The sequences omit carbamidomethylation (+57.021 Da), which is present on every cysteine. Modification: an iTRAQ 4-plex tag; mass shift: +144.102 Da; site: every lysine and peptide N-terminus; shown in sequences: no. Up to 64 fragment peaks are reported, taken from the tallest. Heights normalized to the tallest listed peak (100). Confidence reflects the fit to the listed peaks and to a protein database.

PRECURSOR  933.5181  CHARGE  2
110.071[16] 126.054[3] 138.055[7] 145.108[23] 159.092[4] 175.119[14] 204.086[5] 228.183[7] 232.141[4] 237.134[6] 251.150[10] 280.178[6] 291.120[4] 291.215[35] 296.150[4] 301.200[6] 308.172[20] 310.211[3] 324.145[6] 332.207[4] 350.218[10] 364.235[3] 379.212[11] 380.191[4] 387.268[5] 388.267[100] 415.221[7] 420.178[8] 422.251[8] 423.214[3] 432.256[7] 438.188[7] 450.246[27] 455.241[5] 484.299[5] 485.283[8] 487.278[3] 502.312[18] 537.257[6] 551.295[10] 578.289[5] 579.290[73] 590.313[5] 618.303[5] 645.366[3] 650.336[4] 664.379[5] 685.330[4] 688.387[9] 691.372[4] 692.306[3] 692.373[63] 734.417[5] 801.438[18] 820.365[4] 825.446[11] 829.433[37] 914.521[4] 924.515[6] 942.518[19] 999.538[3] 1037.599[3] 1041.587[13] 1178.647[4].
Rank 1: YAAELHLVHWNPK - confident
Modified residues: only the fixed ones | Error: +1.3 ppm | Matched intensity: 83% | Source protein: Carbonic anhydrase 3 (Ca3, P16015) | Position in protein: 114-126 | Taxon: Mus musculus | Order not shown by the fragments: none
Peak labels: H immonium at 110.07, whole tag at 145.11, W immonium at 159.09, internal VH at 237.13, internal LH at 251.15, a1 at 280.18, y1 at 291.22, internal HW-CO at 296.15, b1 at 308.17, internal HW at 324.15, internal HLV at 350.22, internal LHL at 364.24, b2 at 379.21, internal ELH at 380.19, y2 at 388.27, b6++ at 415.22, a3 at 422.25, internal VHW at 423.21, internal HWN at 438.19, b3 at 450.25, y3-H2O at 484.30, y3-NH3 at 485.28, internal HLVH at 487.28, y3 at 502.31, internal VHWN at 537.26, a4 at 551.30, b4 at 579.29, a5 at 664.38, y4 at 688.39, b5 at 692.37, a6 at 801.44, y5 at 825.45, b6 at 829.43, a7 at 914.52, y6 at 924.52, b7 at 942.52, y7 at 1037.60, b8 at 1041.59, b9 at 1178.65

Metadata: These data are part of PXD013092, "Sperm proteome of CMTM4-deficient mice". The biological material was derived from Mus musculus. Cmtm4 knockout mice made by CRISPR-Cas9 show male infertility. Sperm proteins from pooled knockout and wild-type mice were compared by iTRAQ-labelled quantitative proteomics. Sample details: material: sperm; itraq mix: Cmtm4 knockout and wild type. The peptides result from digestion with trypsin. Instrument: Q Exactive.